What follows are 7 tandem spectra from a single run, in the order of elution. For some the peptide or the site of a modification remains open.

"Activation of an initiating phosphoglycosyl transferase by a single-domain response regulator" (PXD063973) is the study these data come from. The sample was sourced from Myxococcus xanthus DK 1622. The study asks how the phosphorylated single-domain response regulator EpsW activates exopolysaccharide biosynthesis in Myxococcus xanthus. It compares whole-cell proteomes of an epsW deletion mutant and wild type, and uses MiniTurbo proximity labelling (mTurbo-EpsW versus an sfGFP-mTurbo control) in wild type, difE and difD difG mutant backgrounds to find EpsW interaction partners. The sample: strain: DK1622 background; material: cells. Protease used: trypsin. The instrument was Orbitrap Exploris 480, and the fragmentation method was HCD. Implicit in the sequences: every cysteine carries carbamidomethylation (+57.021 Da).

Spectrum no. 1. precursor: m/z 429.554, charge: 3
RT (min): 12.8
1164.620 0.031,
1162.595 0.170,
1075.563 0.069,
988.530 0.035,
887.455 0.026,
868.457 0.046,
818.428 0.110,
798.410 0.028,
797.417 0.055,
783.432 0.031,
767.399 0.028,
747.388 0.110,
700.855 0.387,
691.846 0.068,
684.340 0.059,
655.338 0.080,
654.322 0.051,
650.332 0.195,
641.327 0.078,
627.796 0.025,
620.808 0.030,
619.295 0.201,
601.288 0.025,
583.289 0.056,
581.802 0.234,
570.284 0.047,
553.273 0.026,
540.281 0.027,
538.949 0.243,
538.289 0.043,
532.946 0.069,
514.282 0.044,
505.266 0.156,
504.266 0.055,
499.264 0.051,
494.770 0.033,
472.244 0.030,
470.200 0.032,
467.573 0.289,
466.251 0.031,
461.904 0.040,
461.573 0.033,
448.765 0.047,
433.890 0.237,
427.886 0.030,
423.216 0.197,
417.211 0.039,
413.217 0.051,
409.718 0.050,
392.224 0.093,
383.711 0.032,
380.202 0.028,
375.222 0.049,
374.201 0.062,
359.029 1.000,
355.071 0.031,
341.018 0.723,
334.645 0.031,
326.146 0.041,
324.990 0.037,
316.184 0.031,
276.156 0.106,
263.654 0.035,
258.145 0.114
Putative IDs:
  EEMIKELHEK with an M+1 precursor	probable
Modified residues: none; Theoretical neutral mass: 1284.6384 Da; Backbone bonds with an ion: 7 of 9; Residues whose order the peaks leave open: E9-K10
Fragment matches:
1164.620 0.031 = n/a,
1162.595 0.170 = n/a,
1075.563 0.069 = n/a,
988.530 0.035 = n/a,
887.455 0.026 = n/a,
868.457 0.046 = n/a,
818.428 0.110 = n/a,
798.410 0.028 = n/a,
797.417 0.055 = n/a,
783.432 0.031 = y6,
767.399 0.028 = n/a,
747.388 0.110 = n/a,
700.855 0.387 = n/a,
691.846 0.068 = n/a,
684.340 0.059 = n/a,
655.338 0.080 = y5,
654.322 0.051 = n/a,
650.332 0.195 = n/a,
641.327 0.078 = n/a,
627.796 0.025 = n/a,
620.808 0.030 = n/a,
619.295 0.201 = n/a,
601.288 0.025 = n/a,
583.289 0.056 = n/a,
581.802 0.234 = n/a,
570.284 0.047 = n/a,
553.273 0.026 = n/a,
540.281 0.027 = n/a,
538.949 0.243 = n/a,
538.289 0.043 = n/a,
532.946 0.069 = n/a,
514.282 0.044 = y8 2+,
505.266 0.156 = n/a,
504.266 0.055 = n/a,
499.264 0.051 = n/a,
494.770 0.033 = n/a,
472.244 0.030 = n/a,
470.200 0.032 = n/a,
467.573 0.289 = n/a,
466.251 0.031 = n/a,
461.904 0.040 = n/a,
461.573 0.033 = n/a,
448.765 0.047 = y7 2+,
433.890 0.237 = n/a,
427.886 0.030 = n/a,
423.216 0.197 = precursor-H2O 3+,
417.211 0.039 = n/a,
413.217 0.051 = y3,
409.718 0.050 = n/a,
392.224 0.093 = y6 2+,
383.711 0.032 = y6-NH3 2+,
380.202 0.028 = n/a,
375.222 0.049 = n/a,
374.201 0.062 = n/a,
359.029 1.000 = n/a,
355.071 0.031 = n/a,
341.018 0.723 = n/a,
334.645 0.031 = n/a,
326.146 0.041 = n/a,
324.990 0.037 = n/a,
316.184 0.031 = n/a,
276.156 0.106 = y2,
263.654 0.035 = y4 2+,
258.145 0.114 = y2-H2O

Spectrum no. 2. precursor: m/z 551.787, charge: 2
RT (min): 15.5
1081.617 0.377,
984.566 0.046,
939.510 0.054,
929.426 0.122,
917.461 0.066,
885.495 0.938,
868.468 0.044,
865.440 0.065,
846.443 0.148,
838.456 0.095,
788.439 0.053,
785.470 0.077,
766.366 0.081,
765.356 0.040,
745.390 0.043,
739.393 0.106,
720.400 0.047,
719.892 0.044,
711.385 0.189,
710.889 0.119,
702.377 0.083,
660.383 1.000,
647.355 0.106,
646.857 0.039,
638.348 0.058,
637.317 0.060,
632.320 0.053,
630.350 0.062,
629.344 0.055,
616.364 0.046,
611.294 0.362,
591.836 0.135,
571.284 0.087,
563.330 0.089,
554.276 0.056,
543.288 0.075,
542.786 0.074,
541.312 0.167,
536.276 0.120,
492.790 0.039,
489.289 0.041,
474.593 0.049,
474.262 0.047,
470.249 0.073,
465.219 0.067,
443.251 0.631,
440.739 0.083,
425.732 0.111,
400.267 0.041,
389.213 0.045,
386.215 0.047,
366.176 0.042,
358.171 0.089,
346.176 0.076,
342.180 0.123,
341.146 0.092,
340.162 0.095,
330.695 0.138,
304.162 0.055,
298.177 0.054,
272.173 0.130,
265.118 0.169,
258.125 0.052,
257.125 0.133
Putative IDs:
  YTVKPGPHFG	probable
Modified residues: none; Theoretical neutral mass: 1101.5607 Da; Backbone bonds with an ion: 5 of 9; Residues whose order the peaks leave open: P5-H8, F9-G10
Fragment matches:
1081.617 0.377 = n/a,
984.566 0.046 = n/a,
939.510 0.054 = y9,
929.426 0.122 = n/a,
917.461 0.066 = n/a,
885.495 0.938 = n/a,
868.468 0.044 = n/a,
865.440 0.065 = n/a,
846.443 0.148 = n/a,
838.456 0.095 = y8,
788.439 0.053 = n/a,
785.470 0.077 = n/a,
766.366 0.081 = n/a,
765.356 0.040 = n/a,
745.390 0.043 = n/a,
739.393 0.106 = y7,
720.400 0.047 = n/a,
719.892 0.044 = n/a,
711.385 0.189 = n/a,
710.889 0.119 = n/a,
702.377 0.083 = n/a,
660.383 1.000 = n/a,
647.355 0.106 = n/a,
646.857 0.039 = n/a,
638.348 0.058 = n/a,
637.317 0.060 = n/a,
632.320 0.053 = n/a,
630.350 0.062 = n/a,
629.344 0.055 = n/a,
616.364 0.046 = n/a,
611.294 0.362 = y6,
591.836 0.135 = n/a,
571.284 0.087 = n/a,
563.330 0.089 = n/a,
554.276 0.056 = n/a,
543.288 0.075 = precursor-H2O 2+ M+1,
542.786 0.074 = precursor-H2O 2+,
541.312 0.167 = n/a,
536.276 0.120 = n/a,
492.790 0.039 = n/a,
489.289 0.041 = n/a,
474.593 0.049 = n/a,
474.262 0.047 = n/a,
470.249 0.073 = y9 2+,
465.219 0.067 = n/a,
443.251 0.631 = n/a,
440.739 0.083 = b8 2+,
425.732 0.111 = n/a,
400.267 0.041 = n/a,
389.213 0.045 = n/a,
386.215 0.047 = n/a,
366.176 0.042 = n/a,
358.171 0.089 = n/a,
346.176 0.076 = b3-H2O,
342.180 0.123 = n/a,
341.146 0.092 = n/a,
340.162 0.095 = n/a,
330.695 0.138 = n/a,
304.162 0.055 = n/a,
298.177 0.054 = n/a,
272.173 0.130 = n/a,
265.118 0.169 = b2,
258.125 0.052 = n/a,
257.125 0.133 = n/a

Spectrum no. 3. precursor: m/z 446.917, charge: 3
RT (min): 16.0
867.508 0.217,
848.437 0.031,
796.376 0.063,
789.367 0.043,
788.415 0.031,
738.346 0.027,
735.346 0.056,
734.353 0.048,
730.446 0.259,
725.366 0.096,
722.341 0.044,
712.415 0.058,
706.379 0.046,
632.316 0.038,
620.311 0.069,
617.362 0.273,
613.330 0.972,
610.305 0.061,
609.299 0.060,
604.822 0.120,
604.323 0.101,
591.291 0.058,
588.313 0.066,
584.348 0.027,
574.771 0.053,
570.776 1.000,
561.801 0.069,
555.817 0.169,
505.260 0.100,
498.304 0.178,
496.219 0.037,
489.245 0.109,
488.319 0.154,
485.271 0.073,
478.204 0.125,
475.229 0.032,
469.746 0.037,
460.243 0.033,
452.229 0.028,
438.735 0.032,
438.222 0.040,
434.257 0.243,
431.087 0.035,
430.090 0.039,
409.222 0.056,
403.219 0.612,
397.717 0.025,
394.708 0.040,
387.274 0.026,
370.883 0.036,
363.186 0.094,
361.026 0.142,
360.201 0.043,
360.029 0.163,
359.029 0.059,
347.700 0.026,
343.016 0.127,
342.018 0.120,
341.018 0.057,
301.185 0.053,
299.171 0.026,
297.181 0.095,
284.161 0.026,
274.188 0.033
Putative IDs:
  IN[+0.9840]DKHIETIVR	secure
Modified residues: deamidation on N2; Theoretical neutral mass: 1337.7303 Da; Backbone bonds with an ion: 9 of 10; Residues whose order the peaks leave open: V10-R11
Fragment matches:
867.508 0.217 = y7,
848.437 0.031 = n/a,
796.376 0.063 = n/a,
789.367 0.043 = n/a,
788.415 0.031 = n/a,
738.346 0.027 = n/a,
735.346 0.056 = n/a,
734.353 0.048 = n/a,
730.446 0.259 = y6,
725.366 0.096 = n/a,
722.341 0.044 = n/a,
712.415 0.058 = n/a,
706.379 0.046 = n/a,
632.316 0.038 = n/a,
620.311 0.069 = n/a,
617.362 0.273 = y5,
613.330 0.972 = y10 2+,
610.305 0.061 = n/a,
609.299 0.060 = b5,
604.822 0.120 = y10-NH3 2+,
604.323 0.101 = y10-H2O 2+,
591.291 0.058 = b5-H2O,
588.313 0.066 = n/a,
584.348 0.027 = n/a,
574.771 0.053 = n/a,
570.776 1.000 = n/a,
561.801 0.069 = n/a,
555.817 0.169 = y9 2+,
505.260 0.100 = n/a,
498.304 0.178 = y8 2+,
496.219 0.037 = n/a,
489.245 0.109 = n/a,
488.319 0.154 = y4,
485.271 0.073 = n/a,
478.204 0.125 = n/a,
475.229 0.032 = n/a,
469.746 0.037 = n/a,
460.243 0.033 = n/a,
452.229 0.028 = n/a,
438.735 0.032 = n/a,
438.222 0.040 = n/a,
434.257 0.243 = y7 2+,
431.087 0.035 = n/a,
430.090 0.039 = n/a,
409.222 0.056 = y10 3+,
403.219 0.612 = n/a,
397.717 0.025 = n/a,
394.708 0.040 = n/a,
387.274 0.026 = y3,
370.883 0.036 = y9 3+,
363.186 0.094 = n/a,
361.026 0.142 = n/a,
360.201 0.043 = n/a,
360.029 0.163 = n/a,
359.029 0.059 = n/a,
347.700 0.026 = n/a,
343.016 0.127 = n/a,
342.018 0.120 = n/a,
341.018 0.057 = n/a,
301.185 0.053 = n/a,
299.171 0.026 = n/a,
297.181 0.095 = n/a,
284.161 0.026 = n/a,
274.188 0.033 = y2

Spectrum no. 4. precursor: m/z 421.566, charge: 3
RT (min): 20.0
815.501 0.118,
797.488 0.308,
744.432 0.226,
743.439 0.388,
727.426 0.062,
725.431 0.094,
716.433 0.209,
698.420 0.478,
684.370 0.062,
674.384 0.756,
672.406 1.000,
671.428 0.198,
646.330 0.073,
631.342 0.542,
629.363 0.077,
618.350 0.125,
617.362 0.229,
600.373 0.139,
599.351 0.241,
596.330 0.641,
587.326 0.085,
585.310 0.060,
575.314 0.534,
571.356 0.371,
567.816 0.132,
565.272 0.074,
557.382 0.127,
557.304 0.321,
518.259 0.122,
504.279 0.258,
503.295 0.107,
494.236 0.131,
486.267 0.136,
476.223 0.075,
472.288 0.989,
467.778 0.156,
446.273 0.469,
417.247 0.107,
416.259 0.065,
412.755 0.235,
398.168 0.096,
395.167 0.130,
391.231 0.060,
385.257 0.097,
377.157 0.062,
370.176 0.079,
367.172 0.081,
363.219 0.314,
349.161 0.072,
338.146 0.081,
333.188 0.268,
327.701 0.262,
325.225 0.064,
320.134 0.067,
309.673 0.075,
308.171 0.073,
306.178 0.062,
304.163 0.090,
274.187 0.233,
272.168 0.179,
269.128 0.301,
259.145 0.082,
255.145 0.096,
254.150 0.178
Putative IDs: no reliable match

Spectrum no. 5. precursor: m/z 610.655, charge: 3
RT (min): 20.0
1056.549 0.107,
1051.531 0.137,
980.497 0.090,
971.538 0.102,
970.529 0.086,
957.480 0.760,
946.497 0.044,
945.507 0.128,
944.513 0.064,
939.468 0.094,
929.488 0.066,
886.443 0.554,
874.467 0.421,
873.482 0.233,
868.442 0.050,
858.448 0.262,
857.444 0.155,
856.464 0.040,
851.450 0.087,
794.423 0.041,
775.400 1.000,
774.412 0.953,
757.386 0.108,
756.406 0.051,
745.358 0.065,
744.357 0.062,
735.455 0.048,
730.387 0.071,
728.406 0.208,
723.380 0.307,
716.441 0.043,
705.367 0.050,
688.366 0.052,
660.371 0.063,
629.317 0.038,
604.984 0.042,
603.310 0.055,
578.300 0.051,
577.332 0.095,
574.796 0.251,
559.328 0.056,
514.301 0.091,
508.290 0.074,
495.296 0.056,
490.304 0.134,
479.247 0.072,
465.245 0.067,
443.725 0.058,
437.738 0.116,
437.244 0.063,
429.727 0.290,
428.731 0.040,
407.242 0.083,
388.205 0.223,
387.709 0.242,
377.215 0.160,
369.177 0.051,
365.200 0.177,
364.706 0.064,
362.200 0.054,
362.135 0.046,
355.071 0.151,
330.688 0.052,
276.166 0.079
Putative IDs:
  GVLHTTGGYAVNT[-18.0106]SLTTR	favoured
  GVLHTTGGYAVNTS[-18.0106]LTTR	outside chance
Fragment matches under the best match:
1056.549 0.107 = b11,
1051.531 0.137 = n/a,
980.497 0.090 = n/a,
971.538 0.102 = n/a,
970.529 0.086 = n/a,
957.480 0.760 = b10,
946.497 0.044 = n/a,
945.507 0.128 = n/a,
944.513 0.064 = y9,
939.468 0.094 = b10-H2O,
929.488 0.066 = a10,
886.443 0.554 = b9,
874.467 0.421 = n/a,
873.482 0.233 = y8,
868.442 0.050 = n/a,
858.448 0.262 = a9,
857.444 0.155 = n/a,
856.464 0.040 = n/a,
851.450 0.087 = n/a,
794.423 0.041 = n/a,
775.400 1.000 = n/a,
774.412 0.953 = y7,
757.386 0.108 = y7-NH3,
756.406 0.051 = y7-H2O,
745.358 0.065 = n/a,
744.357 0.062 = n/a,
735.455 0.048 = n/a,
730.387 0.071 = n/a,
728.406 0.208 = n/a,
723.380 0.307 = b8,
716.441 0.043 = n/a,
705.367 0.050 = b8-H2O,
688.366 0.052 = n/a,
660.371 0.063 = y6,
629.317 0.038 = n/a,
604.984 0.042 = precursor-NH3 3+,
603.310 0.055 = n/a,
578.300 0.051 = n/a,
577.332 0.095 = y5,
574.796 0.251 = n/a,
559.328 0.056 = n/a,
514.301 0.091 = n/a,
508.290 0.074 = b5,
495.296 0.056 = n/a,
490.304 0.134 = y4,
479.247 0.072 = b10 2+,
465.245 0.067 = n/a,
443.725 0.058 = b9 2+,
437.738 0.116 = n/a,
437.244 0.063 = y8 2+,
429.727 0.290 = n/a,
428.731 0.040 = y8-NH3 2+,
407.242 0.083 = b4,
388.205 0.223 = n/a,
387.709 0.242 = y7 2+,
377.215 0.160 = y3,
369.177 0.051 = n/a,
365.200 0.177 = n/a,
364.706 0.064 = n/a,
362.200 0.054 = n/a,
362.135 0.046 = n/a,
355.071 0.151 = n/a,
330.688 0.052 = y6 2+,
276.166 0.079 = y2

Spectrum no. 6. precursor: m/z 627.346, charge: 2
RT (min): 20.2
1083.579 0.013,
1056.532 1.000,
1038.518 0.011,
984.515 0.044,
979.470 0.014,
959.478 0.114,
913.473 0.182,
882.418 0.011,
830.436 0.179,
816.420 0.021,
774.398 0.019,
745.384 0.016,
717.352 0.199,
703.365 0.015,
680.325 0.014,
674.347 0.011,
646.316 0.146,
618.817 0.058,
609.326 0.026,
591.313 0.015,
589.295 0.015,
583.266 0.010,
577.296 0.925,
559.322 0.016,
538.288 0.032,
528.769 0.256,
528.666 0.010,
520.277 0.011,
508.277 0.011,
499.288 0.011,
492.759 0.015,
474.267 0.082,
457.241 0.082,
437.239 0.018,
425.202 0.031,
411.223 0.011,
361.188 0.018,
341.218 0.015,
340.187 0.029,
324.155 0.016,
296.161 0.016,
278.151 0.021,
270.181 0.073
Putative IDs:
  VAVAPAADAAELR	probable
Modified residues: none; Theoretical neutral mass: 1252.6776 Da; Backbone bonds with an ion: 7 of 12; Residues whose order the peaks leave open: V1-A2, A9-R13
Fragment matches:
1083.579 0.013 = y11,
1056.532 1.000 = n/a,
1038.518 0.011 = n/a,
984.515 0.044 = y10,
979.470 0.014 = n/a,
959.478 0.114 = n/a,
913.473 0.182 = y9,
882.418 0.011 = n/a,
830.436 0.179 = n/a,
816.420 0.021 = y8,
774.398 0.019 = n/a,
745.384 0.016 = y7,
717.352 0.199 = n/a,
703.365 0.015 = n/a,
680.325 0.014 = n/a,
674.347 0.011 = y6,
646.316 0.146 = n/a,
618.817 0.058 = n/a,
609.326 0.026 = n/a,
591.313 0.015 = n/a,
589.295 0.015 = n/a,
583.266 0.010 = n/a,
577.296 0.925 = n/a,
559.322 0.016 = y5,
538.288 0.032 = n/a,
528.769 0.256 = n/a,
528.666 0.010 = n/a,
520.277 0.011 = n/a,
508.277 0.011 = n/a,
499.288 0.011 = n/a,
492.759 0.015 = y10 2+,
474.267 0.082 = n/a,
457.241 0.082 = y9 2+,
437.239 0.018 = n/a,
425.202 0.031 = n/a,
411.223 0.011 = n/a,
361.188 0.018 = n/a,
341.218 0.015 = b4,
340.187 0.029 = n/a,
324.155 0.016 = n/a,
296.161 0.016 = n/a,
278.151 0.021 = n/a,
270.181 0.073 = b3

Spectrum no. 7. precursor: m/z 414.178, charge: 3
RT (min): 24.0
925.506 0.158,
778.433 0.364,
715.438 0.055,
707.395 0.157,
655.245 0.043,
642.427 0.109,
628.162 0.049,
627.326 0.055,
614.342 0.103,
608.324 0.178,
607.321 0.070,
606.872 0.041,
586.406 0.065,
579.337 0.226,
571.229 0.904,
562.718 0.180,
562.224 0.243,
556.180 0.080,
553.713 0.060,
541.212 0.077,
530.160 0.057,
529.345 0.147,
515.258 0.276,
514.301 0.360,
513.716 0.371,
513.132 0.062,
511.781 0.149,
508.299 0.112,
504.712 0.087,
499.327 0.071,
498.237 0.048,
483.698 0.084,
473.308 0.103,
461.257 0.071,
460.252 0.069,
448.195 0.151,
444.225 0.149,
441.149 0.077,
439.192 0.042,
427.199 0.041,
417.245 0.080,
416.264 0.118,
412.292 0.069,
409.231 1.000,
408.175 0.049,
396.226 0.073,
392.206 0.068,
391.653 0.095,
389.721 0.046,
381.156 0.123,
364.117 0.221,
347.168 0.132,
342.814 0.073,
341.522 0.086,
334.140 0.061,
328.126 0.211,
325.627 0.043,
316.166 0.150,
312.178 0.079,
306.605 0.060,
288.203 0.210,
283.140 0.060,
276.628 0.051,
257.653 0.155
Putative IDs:
  VDMLDDPELR + a calcium ion in place of two protons (+37.947 Da) (site open)	probable
Fragment matches:
925.506 0.158 = n/a,
778.433 0.364 = n/a,
715.438 0.055 = n/a,
707.395 0.157 = n/a,
655.245 0.043 = n/a,
642.427 0.109 = n/a,
628.162 0.049 = n/a,
627.326 0.055 = n/a,
614.342 0.103 = n/a,
608.324 0.178 = n/a,
607.321 0.070 = n/a,
606.872 0.041 = n/a,
586.406 0.065 = n/a,
579.337 0.226 = n/a,
571.229 0.904 = y9 2+,
562.718 0.180 = y9-NH3 2+,
562.224 0.243 = y9-H2O 2+,
556.180 0.080 = n/a,
553.713 0.060 = n/a,
541.212 0.077 = n/a,
530.160 0.057 = n/a,
529.345 0.147 = n/a,
515.258 0.276 = n/a,
514.301 0.360 = y4,
513.716 0.371 = y8 2+,
513.132 0.062 = MLDD[+37.9469] internal,
511.781 0.149 = n/a,
508.299 0.112 = n/a,
504.712 0.087 = y8-H2O 2+,
499.327 0.071 = n/a,
498.237 0.048 = n/a,
483.698 0.084 = n/a,
473.308 0.103 = n/a,
461.257 0.071 = n/a,
460.252 0.069 = n/a,
448.195 0.151 = y7 2+,
444.225 0.149 = n/a,
441.149 0.077 = n/a,
439.192 0.042 = y7-H2O 2+,
427.199 0.041 = n/a,
417.245 0.080 = y3,
416.264 0.118 = n/a,
412.292 0.069 = n/a,
409.231 1.000 = n/a,
408.175 0.049 = precursor-H2O 3+,
396.226 0.073 = n/a,
392.206 0.068 = n/a,
391.653 0.095 = y6 2+,
389.721 0.046 = n/a,
381.156 0.123 = y9 3+,
364.117 0.221 = n/a,
347.168 0.132 = n/a,
342.814 0.073 = y8 3+,
341.522 0.086 = n/a,
334.140 0.061 = y5 2+,
328.126 0.211 = n/a,
325.627 0.043 = y5-NH3 2+,
316.166 0.150 = n/a,
312.178 0.079 = n/a,
306.605 0.060 = n/a,
288.203 0.210 = y2,
283.140 0.060 = n/a,
276.628 0.051 = n/a,
257.653 0.155 = y4 2+